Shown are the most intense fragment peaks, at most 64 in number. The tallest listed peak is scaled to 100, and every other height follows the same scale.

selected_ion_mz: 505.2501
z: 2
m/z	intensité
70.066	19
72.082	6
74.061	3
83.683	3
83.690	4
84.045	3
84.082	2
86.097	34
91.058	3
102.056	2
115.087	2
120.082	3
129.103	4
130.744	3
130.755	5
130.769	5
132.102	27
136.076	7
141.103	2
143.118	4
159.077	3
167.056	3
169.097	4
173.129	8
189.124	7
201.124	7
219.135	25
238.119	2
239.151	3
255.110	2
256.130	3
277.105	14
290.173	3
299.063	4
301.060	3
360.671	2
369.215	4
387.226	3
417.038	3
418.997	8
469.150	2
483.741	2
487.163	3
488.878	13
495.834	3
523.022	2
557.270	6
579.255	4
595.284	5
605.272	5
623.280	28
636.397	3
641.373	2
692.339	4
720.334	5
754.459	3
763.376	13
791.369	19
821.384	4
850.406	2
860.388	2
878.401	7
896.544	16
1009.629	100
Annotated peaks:
imm. P: 70.066
imm. T: 74.061
imm. L/I: 86.097
y1: 132.102
imm. Y: 136.076
y2-H2O: 201.124
y2: 219.135
int. PAS-H2O: 238.119
b2-NH3: 255.110
int. PAS: 256.130
y3: 290.173
b6²⁺: 360.671
y4-H2O: 369.215
y4: 387.226
a5: 595.284
b5-H2O: 605.272
b5: 623.280
a6: 692.339
b6: 720.334
a7: 763.376
b7: 791.369
a8: 850.406
b8-H2O: 860.388
b8: 878.401
Best match: DRYSTPASL
Assignment confidence: 99%
Other possibilities: none close
Elemental formula: C43H68N12O16
Monoisotopic mass: 1008.4876 Da
Precursor error: -2.0 ppm
Explained intensity: 46%
Bond coverage: 4 of 8
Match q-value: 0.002
Protein's organism: Homo sapiens
Precursor neutral mass: 1008.486 Da
Order not shown by the fragments: D1-T5

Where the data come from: Sample: Homo sapiens. The analysis was done without digesting the sample with a protease. The instrument in this experiment was Q Exactive HF.